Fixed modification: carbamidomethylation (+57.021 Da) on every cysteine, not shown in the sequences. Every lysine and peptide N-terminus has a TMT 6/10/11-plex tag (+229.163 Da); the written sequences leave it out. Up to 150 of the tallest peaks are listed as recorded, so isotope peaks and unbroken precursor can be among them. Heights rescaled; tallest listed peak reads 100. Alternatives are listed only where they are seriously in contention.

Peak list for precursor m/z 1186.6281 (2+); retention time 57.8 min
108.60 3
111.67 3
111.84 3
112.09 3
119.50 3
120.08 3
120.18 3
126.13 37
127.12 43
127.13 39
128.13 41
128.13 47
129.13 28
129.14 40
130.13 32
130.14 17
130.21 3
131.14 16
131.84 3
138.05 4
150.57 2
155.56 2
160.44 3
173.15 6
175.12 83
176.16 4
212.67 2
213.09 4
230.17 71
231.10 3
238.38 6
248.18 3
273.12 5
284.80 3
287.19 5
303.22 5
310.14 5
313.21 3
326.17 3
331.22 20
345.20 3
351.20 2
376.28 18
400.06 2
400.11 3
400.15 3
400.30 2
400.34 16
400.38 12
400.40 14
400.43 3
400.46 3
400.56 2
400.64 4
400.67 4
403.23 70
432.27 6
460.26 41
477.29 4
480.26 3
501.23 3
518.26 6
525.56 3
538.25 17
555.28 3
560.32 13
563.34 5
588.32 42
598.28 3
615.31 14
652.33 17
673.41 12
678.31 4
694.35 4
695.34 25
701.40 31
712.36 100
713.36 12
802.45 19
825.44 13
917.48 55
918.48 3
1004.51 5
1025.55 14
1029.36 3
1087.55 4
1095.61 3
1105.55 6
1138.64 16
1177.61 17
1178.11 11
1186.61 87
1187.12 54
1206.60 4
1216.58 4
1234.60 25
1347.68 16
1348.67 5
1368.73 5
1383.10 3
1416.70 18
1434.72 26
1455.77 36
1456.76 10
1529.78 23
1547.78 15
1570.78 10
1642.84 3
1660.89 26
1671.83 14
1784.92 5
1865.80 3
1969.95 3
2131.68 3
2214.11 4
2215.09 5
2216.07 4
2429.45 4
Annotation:
m/z 175.12: y1 +R
m/z 403.23: y3 +ID
m/z 518.26: y4 +D
m/z 615.31: y5 +P
m/z 712.36: y6 +P
m/z 825.44: y7 +L
m/z 1025.55: y9 +SL
m/z 1138.64: y10 +I
m/z 1368.73: y12 +TE
m/z 1455.77: y13 +S
m/z 1570.78: y14 +D
m/z 1671.83: y15 +T
m/z 1784.92: y16 +L
m/z 331.22: b1 +T
m/z 460.26: b2 +E
m/z 588.32: b3 +Q
m/z 701.40: b4 +L
m/z 802.45: b5 +T
m/z 917.48: b6 +D
m/z 1004.51: b7 +S
m/z 1105.55: b8 +T
m/z 1234.60: b9 +E
m/z 1347.68: b10 +I
m/z 1434.72: b11 +S
m/z 1547.78: b12 +L
m/z 1660.89: b13 +L
m/z 273.12: y2-NH3
m/z 501.23: y4-NH3
m/z 598.28: y5-NH3
m/z 694.35: y6-H2O
m/z 695.34: y6-NH3
m/z 1087.55: b8-H2O
m/z 1216.58: b9-H2O
m/z 1416.70: b11-H2O
m/z 1529.78: b12-H2O
m/z 303.22: a1
m/z 432.27: a2
m/z 560.32: a3
m/z 673.41: a4
m/z 1206.60: a9
m/z 1177.61: parent-H2O++
m/z 213.09: internal PD
m/z 231.10: internal TE
m/z 310.14: internal PPD
m/z 326.17: internal PDI
m/z 538.25: internal PPDID
m/z 112.09: imm(R-NH3)
m/z 230.17: whole tag
m/z 126.13: tag reporter
m/z 127.12: tag reporter
m/z 127.13: tag reporter
m/z 128.13: tag reporter
m/z 128.13: tag reporter
m/z 129.13: tag reporter
m/z 129.14: tag reporter
m/z 130.13: tag reporter
m/z 130.14: tag reporter
m/z 131.14: tag reporter
m/z 713.36: y6 isotope
m/z 918.48: b6 isotope
m/z 1178.11: parent-H2O++ isotope
m/z 1348.67: b10 isotope
m/z 1456.76: y13 isotope
Rank 1: TEQLTDSTEISLLPPDIDR
How sure: 99%
Intensity explained: 78% | Bonds covered: 17 of 18 | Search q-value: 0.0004 | Protein: Glycerol-3-phosphate dehydrogenase, mitochondrial (Gpd2, P35571) | Position in protein: 609-627 | Taxon: Rattus norvegicus | Observed mass: 2371.242 Da | Residues the ladder does not order: I17-D18

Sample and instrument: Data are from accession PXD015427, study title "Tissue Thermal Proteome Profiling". The biological material was derived from Rattus norvegicus. Protease: trypsin. Acquired on Q Exactive with HCD.